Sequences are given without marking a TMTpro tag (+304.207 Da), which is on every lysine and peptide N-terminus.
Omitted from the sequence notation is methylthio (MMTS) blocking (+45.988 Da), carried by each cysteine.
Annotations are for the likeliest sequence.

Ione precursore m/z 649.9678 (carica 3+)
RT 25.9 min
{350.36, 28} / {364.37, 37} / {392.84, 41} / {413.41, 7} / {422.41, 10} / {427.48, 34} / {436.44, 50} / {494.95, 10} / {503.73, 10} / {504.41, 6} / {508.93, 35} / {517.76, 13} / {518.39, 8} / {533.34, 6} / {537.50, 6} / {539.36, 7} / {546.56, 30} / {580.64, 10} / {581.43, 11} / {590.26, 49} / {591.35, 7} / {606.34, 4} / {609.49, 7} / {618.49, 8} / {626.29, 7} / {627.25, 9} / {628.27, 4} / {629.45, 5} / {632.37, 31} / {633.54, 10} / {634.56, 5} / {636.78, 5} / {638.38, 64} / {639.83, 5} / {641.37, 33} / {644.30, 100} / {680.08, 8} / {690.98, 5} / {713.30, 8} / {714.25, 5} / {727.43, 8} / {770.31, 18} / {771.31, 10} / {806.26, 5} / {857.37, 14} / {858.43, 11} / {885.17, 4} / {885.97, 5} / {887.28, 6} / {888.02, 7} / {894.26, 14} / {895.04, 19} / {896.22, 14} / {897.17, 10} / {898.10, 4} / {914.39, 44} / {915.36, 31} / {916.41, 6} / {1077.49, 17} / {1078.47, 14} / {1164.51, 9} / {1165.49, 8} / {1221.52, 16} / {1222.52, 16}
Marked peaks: y6 at 626.29, y7 +S at 713.30, y8 +G at 770.31, y9 +S at 857.37, y10 +G at 914.39, y11 +Y at 1077.49, y12 +S at 1164.51, y13 +G at 1221.52, y14²⁺ +H at 680.08, b4 at 533.34, b6 +GH at 727.43, b6²⁺ at 364.37, b7²⁺ +G at 392.84, b8²⁺ +S at 436.44, b9²⁺ +Y at 517.76, b10²⁺ +G at 546.56, b12²⁺ +SG at 618.49, b9-H2O²⁺ at 508.93, b5 or b11²⁺ at 590.26, precursor-H2O³⁺ at 644.30, y8 iso1 at 771.31, y10 iso1 at 915.36, y11 iso1 at 1078.47, y12 iso1 at 1165.49
Candidate sequences:
  GGGGGHGSYGSGSSSGGYR | 99%
Share of listed intensity explained: 56%
Bonds covered: 10 of 18
Source protein: Keratin, type II cytoskeletal 1 (KRT1, P04264)
Observed mass: 1946.882 Da
Stretches of unproven order: G1-G4, S14-R19

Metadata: Sample from Homo sapiens. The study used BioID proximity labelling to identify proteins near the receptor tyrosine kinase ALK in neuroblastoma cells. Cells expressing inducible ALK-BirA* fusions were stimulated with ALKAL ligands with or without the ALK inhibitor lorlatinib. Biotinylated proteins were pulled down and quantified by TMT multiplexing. Experimental condition: strain: neuroblastoma cell line expressing inducible ALK-BirA*; material: cells; extract: streptavidin pull-down of biotinylated proteins. Enzymatic digestion was performed using trypsin. Measured on Orbitrap Fusion Lumos (CID). Fragment masses are of low resolution, good to about 0.5 m/z.